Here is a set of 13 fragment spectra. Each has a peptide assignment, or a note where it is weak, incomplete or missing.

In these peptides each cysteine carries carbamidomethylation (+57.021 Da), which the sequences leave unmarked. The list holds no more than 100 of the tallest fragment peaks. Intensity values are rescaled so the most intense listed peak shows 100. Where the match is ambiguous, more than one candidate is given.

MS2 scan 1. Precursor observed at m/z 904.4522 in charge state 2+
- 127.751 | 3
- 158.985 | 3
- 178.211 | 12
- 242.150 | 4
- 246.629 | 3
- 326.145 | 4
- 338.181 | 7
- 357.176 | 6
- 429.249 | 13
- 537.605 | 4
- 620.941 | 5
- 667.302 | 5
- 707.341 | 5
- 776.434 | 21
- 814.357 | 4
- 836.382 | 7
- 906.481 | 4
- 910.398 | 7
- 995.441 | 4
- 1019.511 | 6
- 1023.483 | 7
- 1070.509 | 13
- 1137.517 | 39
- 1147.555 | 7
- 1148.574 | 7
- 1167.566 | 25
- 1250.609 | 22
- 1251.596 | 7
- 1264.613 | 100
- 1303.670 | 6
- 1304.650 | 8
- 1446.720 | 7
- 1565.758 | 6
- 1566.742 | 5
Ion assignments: no ion series assigned
ID: unknown

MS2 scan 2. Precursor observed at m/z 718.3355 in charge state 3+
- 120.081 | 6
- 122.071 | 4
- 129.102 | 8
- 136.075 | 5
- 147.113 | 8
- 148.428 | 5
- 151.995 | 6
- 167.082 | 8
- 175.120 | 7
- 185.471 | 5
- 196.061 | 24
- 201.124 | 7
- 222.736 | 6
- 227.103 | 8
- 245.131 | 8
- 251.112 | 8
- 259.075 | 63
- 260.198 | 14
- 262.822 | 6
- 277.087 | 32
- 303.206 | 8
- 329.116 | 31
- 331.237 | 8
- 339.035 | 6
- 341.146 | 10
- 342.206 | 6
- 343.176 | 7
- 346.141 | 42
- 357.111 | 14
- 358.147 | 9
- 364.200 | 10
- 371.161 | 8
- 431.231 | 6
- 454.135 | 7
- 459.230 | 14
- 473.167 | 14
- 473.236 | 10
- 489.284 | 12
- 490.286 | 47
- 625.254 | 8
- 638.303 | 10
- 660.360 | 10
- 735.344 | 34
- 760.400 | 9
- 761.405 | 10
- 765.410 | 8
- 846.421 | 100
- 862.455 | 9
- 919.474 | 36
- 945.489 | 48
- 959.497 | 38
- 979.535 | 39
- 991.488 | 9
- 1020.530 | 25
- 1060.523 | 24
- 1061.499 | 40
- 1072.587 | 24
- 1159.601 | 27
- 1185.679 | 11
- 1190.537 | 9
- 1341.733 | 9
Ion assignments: no ion series assigned
ID: no reliable match

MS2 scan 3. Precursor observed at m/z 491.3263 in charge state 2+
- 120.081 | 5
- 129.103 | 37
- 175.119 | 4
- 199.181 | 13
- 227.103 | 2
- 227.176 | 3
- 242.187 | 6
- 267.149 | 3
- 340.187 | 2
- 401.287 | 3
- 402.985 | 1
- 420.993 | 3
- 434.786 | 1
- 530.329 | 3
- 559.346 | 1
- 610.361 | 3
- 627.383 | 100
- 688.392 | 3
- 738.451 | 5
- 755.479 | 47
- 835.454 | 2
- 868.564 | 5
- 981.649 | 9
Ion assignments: no ion series assigned
ID: unidentified

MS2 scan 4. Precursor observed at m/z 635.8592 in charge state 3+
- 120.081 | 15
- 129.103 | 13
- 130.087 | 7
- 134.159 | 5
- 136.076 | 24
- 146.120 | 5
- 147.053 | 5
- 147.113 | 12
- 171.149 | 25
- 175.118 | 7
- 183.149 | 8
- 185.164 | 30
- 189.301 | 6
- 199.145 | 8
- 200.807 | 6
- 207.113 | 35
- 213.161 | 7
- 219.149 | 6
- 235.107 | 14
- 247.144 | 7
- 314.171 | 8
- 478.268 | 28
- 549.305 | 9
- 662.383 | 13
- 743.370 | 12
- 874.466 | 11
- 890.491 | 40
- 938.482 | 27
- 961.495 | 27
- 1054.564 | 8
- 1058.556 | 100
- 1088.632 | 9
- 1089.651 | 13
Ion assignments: no ion series assigned
ID: no reliable match

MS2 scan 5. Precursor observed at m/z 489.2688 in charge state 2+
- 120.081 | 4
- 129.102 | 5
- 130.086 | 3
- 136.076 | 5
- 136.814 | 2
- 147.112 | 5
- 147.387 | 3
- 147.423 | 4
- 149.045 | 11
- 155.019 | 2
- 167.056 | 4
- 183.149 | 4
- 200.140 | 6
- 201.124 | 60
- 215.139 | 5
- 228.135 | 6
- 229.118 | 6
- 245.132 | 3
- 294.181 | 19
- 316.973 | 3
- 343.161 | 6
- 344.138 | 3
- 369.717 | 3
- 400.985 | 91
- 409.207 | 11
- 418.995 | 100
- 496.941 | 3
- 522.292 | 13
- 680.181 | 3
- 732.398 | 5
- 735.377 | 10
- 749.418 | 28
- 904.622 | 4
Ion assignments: 147.11 -> y1 +K | 294.18 -> y2 +F | 409.21 -> y3 +D | 522.29 -> y4 +I | 749.42 -> y6 +NI | 229.12 -> b2 +DL | 343.16 -> b3 +N | 129.10 -> y1-H2O | 130.09 -> y1-NH3 | 732.40 -> y6-NH3 | 201.12 -> a2 | 120.08 -> Imm-F
ID: DLNIIDFK (confidence 95%)

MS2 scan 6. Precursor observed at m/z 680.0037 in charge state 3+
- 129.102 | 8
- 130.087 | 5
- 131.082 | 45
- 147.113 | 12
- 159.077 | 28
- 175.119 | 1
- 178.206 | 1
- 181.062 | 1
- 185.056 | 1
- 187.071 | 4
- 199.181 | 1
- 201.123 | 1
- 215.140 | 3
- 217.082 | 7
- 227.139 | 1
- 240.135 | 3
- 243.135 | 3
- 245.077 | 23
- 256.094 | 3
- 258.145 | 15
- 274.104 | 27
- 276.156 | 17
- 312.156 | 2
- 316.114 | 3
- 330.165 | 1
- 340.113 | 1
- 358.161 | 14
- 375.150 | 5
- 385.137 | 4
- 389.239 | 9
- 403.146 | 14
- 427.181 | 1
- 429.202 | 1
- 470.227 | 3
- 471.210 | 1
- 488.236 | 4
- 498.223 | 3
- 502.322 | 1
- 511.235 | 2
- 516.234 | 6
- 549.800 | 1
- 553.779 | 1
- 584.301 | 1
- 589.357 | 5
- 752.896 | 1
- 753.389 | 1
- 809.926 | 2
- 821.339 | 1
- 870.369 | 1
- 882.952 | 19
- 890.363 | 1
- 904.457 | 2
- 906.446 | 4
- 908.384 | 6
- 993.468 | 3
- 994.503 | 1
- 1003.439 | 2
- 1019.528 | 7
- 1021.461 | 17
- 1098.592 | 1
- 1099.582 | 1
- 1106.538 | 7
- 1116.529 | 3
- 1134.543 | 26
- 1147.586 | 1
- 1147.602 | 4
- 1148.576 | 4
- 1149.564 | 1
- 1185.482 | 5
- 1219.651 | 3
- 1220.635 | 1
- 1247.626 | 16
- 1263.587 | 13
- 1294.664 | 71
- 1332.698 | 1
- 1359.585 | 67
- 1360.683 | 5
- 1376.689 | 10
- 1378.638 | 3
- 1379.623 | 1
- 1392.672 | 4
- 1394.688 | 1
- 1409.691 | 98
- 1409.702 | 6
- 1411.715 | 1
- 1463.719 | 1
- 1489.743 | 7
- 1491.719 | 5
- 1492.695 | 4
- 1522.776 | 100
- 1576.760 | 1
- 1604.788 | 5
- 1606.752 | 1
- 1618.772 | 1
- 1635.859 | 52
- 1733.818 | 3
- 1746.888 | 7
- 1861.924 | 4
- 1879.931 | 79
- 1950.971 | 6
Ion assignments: no ion series assigned
ID: no peptide assigned

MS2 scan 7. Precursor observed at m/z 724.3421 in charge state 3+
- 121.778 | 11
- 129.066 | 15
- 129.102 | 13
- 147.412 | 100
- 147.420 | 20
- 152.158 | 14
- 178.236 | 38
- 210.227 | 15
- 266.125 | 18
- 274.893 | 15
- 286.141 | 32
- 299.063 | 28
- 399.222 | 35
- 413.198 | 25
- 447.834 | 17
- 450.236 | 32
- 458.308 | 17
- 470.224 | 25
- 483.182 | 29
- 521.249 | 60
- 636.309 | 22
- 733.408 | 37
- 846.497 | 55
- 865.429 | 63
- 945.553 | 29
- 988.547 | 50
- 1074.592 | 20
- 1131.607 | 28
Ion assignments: no ion series assigned
ID: unidentified

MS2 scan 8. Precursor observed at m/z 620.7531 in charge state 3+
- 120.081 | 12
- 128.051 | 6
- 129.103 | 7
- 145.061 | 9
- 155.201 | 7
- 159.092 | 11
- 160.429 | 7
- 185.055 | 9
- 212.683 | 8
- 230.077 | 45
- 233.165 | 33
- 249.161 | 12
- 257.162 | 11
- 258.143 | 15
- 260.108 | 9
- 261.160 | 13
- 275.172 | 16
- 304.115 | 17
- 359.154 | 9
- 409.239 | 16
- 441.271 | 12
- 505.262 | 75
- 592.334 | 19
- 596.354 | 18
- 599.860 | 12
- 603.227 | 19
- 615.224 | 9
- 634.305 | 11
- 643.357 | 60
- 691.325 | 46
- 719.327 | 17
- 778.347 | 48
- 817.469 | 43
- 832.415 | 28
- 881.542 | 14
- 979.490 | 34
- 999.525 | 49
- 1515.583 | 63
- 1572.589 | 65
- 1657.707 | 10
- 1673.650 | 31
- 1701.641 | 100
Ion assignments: no ion series assigned
ID: no confident match

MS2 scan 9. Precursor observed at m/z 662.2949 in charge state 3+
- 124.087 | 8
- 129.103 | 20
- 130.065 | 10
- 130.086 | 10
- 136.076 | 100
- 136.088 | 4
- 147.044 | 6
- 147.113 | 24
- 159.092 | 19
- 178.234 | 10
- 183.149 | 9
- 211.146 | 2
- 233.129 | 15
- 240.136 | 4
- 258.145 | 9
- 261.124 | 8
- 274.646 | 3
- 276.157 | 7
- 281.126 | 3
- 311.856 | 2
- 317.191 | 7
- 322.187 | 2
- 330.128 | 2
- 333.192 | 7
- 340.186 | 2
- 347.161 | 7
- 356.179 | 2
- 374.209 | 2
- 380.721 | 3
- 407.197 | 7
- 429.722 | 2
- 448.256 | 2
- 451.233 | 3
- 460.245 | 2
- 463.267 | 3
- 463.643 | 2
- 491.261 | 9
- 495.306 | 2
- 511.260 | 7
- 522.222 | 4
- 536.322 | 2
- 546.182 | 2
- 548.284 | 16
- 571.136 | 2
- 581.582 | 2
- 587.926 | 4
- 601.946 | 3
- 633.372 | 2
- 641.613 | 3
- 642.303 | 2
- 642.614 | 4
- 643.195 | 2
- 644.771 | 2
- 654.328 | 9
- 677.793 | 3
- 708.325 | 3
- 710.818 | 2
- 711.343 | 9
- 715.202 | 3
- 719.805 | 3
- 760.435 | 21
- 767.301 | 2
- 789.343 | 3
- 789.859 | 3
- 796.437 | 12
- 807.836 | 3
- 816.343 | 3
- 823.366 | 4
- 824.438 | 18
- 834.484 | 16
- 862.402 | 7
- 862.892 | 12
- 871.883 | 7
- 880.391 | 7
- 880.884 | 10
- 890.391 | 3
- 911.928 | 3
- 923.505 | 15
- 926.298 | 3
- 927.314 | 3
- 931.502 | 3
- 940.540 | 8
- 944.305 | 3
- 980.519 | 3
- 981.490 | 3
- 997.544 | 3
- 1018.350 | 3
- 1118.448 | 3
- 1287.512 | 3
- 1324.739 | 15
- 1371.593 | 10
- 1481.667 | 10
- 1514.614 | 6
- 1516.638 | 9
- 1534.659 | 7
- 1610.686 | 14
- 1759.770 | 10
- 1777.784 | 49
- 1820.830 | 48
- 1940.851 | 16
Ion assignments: no ion series assigned
ID: none found

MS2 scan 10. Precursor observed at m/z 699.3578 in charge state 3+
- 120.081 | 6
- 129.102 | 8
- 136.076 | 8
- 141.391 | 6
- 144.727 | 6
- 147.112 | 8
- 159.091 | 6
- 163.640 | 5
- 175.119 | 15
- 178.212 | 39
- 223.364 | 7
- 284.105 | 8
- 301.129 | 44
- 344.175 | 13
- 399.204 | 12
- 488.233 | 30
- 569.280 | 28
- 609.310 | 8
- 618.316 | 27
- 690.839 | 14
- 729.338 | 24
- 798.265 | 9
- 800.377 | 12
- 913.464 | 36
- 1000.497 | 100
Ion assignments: no ion series assigned
ID: not identified

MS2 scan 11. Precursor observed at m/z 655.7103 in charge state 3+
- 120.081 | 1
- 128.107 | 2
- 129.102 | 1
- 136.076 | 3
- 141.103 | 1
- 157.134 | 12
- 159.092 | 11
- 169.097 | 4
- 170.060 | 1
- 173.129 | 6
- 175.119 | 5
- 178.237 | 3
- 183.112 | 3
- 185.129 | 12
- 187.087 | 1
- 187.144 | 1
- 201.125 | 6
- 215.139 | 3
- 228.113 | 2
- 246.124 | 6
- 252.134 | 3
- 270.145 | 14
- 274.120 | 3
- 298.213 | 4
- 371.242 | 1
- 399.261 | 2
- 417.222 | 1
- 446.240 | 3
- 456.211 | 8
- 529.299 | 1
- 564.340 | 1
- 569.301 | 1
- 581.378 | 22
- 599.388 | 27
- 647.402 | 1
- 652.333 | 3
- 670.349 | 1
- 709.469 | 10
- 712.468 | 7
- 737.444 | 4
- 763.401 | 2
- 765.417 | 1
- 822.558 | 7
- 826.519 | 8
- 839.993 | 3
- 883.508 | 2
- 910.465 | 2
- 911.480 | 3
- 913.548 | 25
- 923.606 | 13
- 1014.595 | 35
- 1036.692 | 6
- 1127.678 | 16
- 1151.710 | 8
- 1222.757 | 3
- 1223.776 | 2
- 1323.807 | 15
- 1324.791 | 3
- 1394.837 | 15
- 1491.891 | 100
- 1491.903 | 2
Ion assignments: 175.12 -> y1 +R | 371.24 -> y3 +PV | 581.38 -> y5 +PL | 709.47 -> y6 +K | 822.56 -> y7 +L | 923.61 -> y8 +T | 1036.69 -> y9 +L | 1151.71 -> y10 +D | 1222.76 -> y11 +A | 1323.81 -> y12 +T | 1394.84 -> y13 +A | 1491.89 -> y14 +P | 201.13 -> b2 +VT | 737.44 -> y14-H2O²⁺ | 183.11 -> b2-H2O | 270.15 -> b3-H2O | 173.13 -> a2 | 141.10 -> internal PA-CO | 169.10 -> internal PA | 187.14 -> internal LT-CO | 215.14 -> internal LT | 246.12 -> internal SW-CO | 274.12 -> internal SW | 456.21 -> internal PATAD | 159.09 -> Imm-W
ID: VTSWPATADLTLKPLPVR (confidence 95%)

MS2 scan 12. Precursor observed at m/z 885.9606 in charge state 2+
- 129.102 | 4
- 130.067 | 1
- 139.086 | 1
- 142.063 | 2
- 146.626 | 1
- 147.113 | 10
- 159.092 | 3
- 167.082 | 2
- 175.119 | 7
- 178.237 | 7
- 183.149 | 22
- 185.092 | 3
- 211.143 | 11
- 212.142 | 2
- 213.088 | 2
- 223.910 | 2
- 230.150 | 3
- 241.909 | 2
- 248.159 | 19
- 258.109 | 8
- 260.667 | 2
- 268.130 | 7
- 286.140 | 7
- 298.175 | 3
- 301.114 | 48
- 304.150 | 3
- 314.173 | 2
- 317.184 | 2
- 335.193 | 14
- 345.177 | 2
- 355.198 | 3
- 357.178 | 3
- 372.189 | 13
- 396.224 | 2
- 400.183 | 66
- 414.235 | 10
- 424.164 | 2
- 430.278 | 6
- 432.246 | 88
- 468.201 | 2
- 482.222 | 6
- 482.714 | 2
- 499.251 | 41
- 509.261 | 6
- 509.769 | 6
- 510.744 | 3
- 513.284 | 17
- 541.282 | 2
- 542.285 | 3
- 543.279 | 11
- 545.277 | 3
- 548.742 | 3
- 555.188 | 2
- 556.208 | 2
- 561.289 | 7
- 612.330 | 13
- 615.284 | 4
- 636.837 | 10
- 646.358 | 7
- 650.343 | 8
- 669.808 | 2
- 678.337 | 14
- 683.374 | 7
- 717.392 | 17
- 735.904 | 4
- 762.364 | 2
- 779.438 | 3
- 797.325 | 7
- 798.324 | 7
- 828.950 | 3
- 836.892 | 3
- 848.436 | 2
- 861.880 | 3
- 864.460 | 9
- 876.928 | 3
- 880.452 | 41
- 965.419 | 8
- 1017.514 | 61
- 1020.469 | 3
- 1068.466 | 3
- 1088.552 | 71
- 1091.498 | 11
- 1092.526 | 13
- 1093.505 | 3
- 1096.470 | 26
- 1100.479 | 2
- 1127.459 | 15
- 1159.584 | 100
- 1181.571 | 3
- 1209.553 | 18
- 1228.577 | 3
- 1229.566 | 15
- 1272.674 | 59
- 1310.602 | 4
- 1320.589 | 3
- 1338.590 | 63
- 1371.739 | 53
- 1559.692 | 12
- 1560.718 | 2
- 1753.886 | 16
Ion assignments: no ion series assigned
ID: no peptide assigned

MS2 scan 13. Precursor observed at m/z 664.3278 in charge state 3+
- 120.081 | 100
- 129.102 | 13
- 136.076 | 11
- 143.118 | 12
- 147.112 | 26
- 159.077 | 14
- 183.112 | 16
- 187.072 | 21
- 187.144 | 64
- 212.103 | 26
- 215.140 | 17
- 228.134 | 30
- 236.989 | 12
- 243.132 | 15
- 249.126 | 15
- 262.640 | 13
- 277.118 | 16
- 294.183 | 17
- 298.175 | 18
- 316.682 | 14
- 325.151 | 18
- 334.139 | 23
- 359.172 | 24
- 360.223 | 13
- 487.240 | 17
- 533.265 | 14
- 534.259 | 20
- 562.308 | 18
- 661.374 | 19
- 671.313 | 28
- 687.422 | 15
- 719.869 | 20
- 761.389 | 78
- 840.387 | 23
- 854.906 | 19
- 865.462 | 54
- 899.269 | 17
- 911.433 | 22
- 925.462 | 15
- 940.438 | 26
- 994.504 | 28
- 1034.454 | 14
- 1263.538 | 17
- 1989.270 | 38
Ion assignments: no ion series assigned
ID: unidentified

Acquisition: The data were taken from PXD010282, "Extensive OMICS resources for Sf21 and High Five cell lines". Species listed for the study: Spodoptera frugiperda and Trichoplusia ni. Protease: trypsin. Charge deconvolution was applied to those fragments whose charge was readable.